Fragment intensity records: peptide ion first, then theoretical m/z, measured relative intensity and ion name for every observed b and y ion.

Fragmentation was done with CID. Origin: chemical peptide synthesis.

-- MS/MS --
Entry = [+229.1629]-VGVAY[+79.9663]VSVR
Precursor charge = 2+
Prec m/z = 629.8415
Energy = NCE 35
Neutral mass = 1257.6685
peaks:
[230.648]=42 y4^2+
[274.187]=11 y2
[329.239]=40 b1
[361.219]=8 y3
[386.260]=23 b2
[387.681]=4 y6^2+
[460.288]=7 y4
[485.328]=35 b3
[556.366]=26 b4
[703.317]=9 y5
[774.355]=37 y6
[799.395]=26 b5
[873.423]=18 y7
[898.464]=29 b6
[930.444]=100 y8
[985.496]=14 b7
[1084.564]=21 b8

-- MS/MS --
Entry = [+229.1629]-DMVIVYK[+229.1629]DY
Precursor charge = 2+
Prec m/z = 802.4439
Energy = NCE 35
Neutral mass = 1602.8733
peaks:
[345.197]=10 b1
[476.238]=14 b2
[575.306]=24 b3
[654.366]=26 y3
[688.390]=21 b4
[711.907]=100 b8^2+
[787.459]=16 b5
[817.429]=18 y4
[916.498]=20 y5
[950.522]=6 b6
[1029.582]=22 y6
[1128.650]=9 y7
[1259.691]=8 y8

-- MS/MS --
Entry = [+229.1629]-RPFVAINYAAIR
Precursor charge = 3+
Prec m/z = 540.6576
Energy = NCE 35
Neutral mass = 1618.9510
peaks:
[175.119]=20 y1
[193.639]=2 b1^2+
[242.166]=2 b2^2+
[288.203]=4 y2
[315.700]=10 b3^2+
[354.195]=4 y6^2+
[359.240]=17 y3
[365.234]=20 b4^2+
[400.753]=4 b5^2+
[410.737]=2 y7^2+
[430.277]=42 y4
[446.256]=2 y8^2+
[457.295]=30 b6^2+
[483.324]=6 b2
[495.790]=7 y9^2+
[514.316]=51 b7^2+
[593.341]=46 y5
[595.848]=51 b8^2+
[617.851]=7 y11^2+
[631.366]=59 b9^2+
[666.885]=100 b10^2+
[707.383]=77 y6
[723.427]=20 b11^2+
[729.461]=6 b4
[800.498]=17 b5
[820.468]=23 y7
[891.505]=20 y8
[913.582]=6 b6
[990.573]=4 y9
[1027.625]=6 b7
[1234.694]=4 y11
[1332.763]=5 b10

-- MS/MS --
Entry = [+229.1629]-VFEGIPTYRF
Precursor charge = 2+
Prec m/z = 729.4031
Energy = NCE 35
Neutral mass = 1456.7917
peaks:
[322.187]=2 y2
[329.239]=26 b1
[476.307]=20 b2
[485.251]=4 y3
[586.298]=2 y4
[605.350]=46 b3
[646.864]=50 b9^2+
[662.371]=47 b4
[683.351]=47 y5
[775.455]=100 b5
[796.435]=6 y6
[853.457]=71 y7
[872.508]=1 b6
[973.556]=13 b7
[982.499]=32 y8
[1129.568]=84 y9
[1136.619]=6 b8

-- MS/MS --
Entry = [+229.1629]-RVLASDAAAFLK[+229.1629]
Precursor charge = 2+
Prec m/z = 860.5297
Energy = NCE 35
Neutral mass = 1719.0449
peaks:
[376.276]=26 y1
[386.271]=15 b1
[436.264]=2 b6^2+
[471.782]=2 b7^2+
[485.340]=2 b2
[489.360]=16 y2
[507.301]=2 b8^2+
[542.819]=9 b9^2+
[598.424]=3 b3
[616.353]=8 b10^2+
[636.428]=16 y3
[669.461]=5 b4
[707.465]=9 y4
[756.493]=4 b5
[778.502]=8 y5
[849.540]=89 y6
[871.520]=100 b6
[942.557]=3 b7
[964.567]=4 y7
[1013.594]=6 b8
[1051.599]=6 y8
[1084.631]=11 b9
[1122.636]=7 y9
[1231.700]=10 b10
[1235.720]=5 y10
[1334.788]=11 y11
[1344.784]=17 b11

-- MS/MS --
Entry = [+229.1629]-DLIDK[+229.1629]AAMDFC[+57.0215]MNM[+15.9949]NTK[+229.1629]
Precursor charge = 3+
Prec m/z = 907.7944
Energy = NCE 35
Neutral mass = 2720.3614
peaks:
[345.197]=6 b1
[376.276]=8 y1
[458.281]=5 b2
[477.323]=5 y2
[522.329]=4 b5^2+
[557.847]=8 b6^2+
[571.365]=5 b3
[572.262]=3 y7^2+
[591.366]=8 y3
[593.366]=18 b7^2+
[645.796]=2 y8^2+
[658.886]=15 b8^2+
[686.392]=33 b4
[703.309]=2 y9^2+
[716.400]=100 b9^2+
[738.402]=4 y4
[768.829]=3 y10^2+
[789.934]=15 b10^2+
[839.867]=2 y12^2+
[852.445]=7 y5
[869.949]=17 b11^2+
[935.469]=11 b12^2+
[983.485]=9 y6
[992.491]=19 b13^2+
[1018.496]=18 y13^2+
[1043.650]=2 b5
[1066.008]=7 b14^2+
[1076.009]=4 y14^2+
[1114.687]=2 b6
[1123.030]=6 b15^2+
[1132.551]=6 y15^2+
[1143.516]=5 y7
[1173.554]=5 b16^2+
[1185.724]=2 b7
[1189.093]=8 y16^2+
[1290.584]=20 y8
[1316.765]=2 b8
[1405.611]=3 y9
[1431.792]=3 b9
[1536.652]=1 y10
[1578.860]=1 b10

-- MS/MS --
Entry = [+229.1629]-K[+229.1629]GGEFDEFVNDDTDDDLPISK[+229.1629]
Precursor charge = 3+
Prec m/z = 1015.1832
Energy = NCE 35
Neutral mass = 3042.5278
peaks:
[376.276]=6 y1
[415.760]=4 b4^2+
[463.308]=17 y2
[489.295]=2 b5^2+
[546.808]=43 b6^2+
[576.392]=4 y3
[587.428]=3 b1
[611.329]=16 b7^2+
[673.445]=91 y4
[674.346]=19 y10^2+
[684.864]=30 b8^2+
[734.398]=24 b9^2+
[786.529]=31 y5
[788.881]=2 y12^2+
[791.419]=13 b10^2+
[830.514]=3 b4
[848.933]=33 b11^2+
[901.556]=17 y6
[906.446]=25 b12^2+
[956.970]=10 b13^2+
[977.582]=2 b5
[1071.997]=27 b15^2+
[1092.609]=10 b6
[1129.510]=100 b16^2+
[1131.609]=9 y8
[1172.039]=5 y18^2+
[1186.052]=65 b17^2+
[1221.652]=4 b7
[1232.657]=14 y9
[1234.579]=5 b18^2+
[1291.121]=8 b19^2+
[1334.637]=4 b20^2+
[1347.684]=12 y10
[1368.720]=6 b8
[1462.711]=5 y11
[1467.788]=7 b9
[1576.754]=9 y12
[1581.831]=2 b10
[1675.822]=2 y13
[1696.858]=1 b11
[1822.891]=2 y14
[1951.933]=3 y15

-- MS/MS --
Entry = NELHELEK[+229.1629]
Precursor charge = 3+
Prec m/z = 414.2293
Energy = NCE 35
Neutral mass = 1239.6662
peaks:
[244.093]=17 b2
[253.163]=2 y2^2+
[309.705]=1 y3^2+
[312.143]=2 b5^2+
[357.177]=2 b3
[368.685]=5 b6^2+
[376.276]=23 y1
[433.206]=8 b7^2+
[442.756]=5 y5^2+
[494.236]=1 b4
[499.298]=100 y6^2+
[505.318]=15 y2
[563.819]=11 y7^2+
[618.402]=1 y3
[623.278]=1 b5
[736.362]=1 b6
[747.445]=1 y4

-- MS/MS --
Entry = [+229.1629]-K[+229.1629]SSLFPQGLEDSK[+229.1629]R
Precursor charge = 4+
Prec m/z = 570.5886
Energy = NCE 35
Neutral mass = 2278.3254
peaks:
[175.119]=2 y1
[337.734]=3 b2^2+
[367.722]=26 y4^2+
[381.250]=8 b3^2+
[432.243]=1 y5^2+
[488.785]=1 y6^2+
[517.296]=3 y7^2+
[559.852]=3 b6^2+
[581.325]=2 y8^2+
[587.428]=1 b1
[619.409]=2 y3
[652.392]=13 b8^2+
[674.460]=2 b2
[703.385]=17 y10^2+
[708.934]=100 b9^2+
[759.927]=6 y11^2+
[761.492]=2 b3
[773.456]=7 b10^2+
[803.444]=4 y12^2+
[830.969]=16 b11^2+
[846.960]=5 y13^2+
[874.576]=3 b4
[1021.645]=7 b5